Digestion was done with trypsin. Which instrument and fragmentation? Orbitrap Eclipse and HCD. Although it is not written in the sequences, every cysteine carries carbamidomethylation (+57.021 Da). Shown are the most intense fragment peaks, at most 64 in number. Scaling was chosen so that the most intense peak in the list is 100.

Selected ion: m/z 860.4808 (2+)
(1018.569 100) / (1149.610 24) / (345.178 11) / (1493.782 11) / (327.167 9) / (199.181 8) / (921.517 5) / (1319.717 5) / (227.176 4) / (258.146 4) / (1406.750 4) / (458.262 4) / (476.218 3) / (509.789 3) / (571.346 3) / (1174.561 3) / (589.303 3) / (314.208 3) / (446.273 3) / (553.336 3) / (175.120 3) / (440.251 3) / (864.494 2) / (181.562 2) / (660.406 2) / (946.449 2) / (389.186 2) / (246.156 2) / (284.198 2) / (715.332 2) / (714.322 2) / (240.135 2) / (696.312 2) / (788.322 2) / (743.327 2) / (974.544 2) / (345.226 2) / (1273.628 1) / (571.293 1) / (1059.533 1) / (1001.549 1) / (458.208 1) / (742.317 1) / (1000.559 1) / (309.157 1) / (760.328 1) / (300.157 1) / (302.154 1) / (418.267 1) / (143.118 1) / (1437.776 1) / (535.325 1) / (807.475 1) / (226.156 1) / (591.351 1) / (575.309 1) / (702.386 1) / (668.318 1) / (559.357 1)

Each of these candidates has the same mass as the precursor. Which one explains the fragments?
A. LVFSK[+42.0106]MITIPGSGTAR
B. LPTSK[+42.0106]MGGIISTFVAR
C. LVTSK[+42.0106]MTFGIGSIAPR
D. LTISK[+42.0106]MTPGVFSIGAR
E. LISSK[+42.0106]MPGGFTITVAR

E
The matched b and y ions number 2 for A, 3 for B, 10 for C, 2 for D and 20 for E.

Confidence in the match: 99%
Peak annotations: {"Imm-K(ac)": 143.12, "y1": 175.12, "a2": 199.18, "b2": 227.18, "internal SK[+42.0106]-H2O": 240.14, "y2": 246.16, "internal SK[+42.0106]": 258.15, "internal K[+42.0106]M": 302.15, "b3": 314.21, "internal SSK[+42.0106]-H2O": 327.17, "internal SSK[+42.0106]": 345.18, "y3": 345.23, "internal SK[+42.0106]M": 389.19, "y4": 446.27, "internal ISSK[+42.0106]": 458.26, "internal SSK[+42.0106]M": 476.22, "y10^2+": 509.79, "b5-H2O": 553.34, "y5": 559.36, "b5": 571.35, "y11^2+": 575.31, "y6": 660.41, "b6": 702.39, "y7": 807.48, "y8": 864.49, "y9": 921.52, "y10-H2O": 1000.56, "y10-NH3": 1001.55, "y10": 1018.57, "y11": 1149.61, "y12": 1319.72, "y13": 1406.75, "y14": 1493.78}
Further peaks fit a co-eluting peptide: LADM[+15.9949]VDIDDVEEALR, 2+, precursor 860.41. Ions: b3 300.16, y8 946.45, y9 1059.53, y10 1174.56, y11 1273.63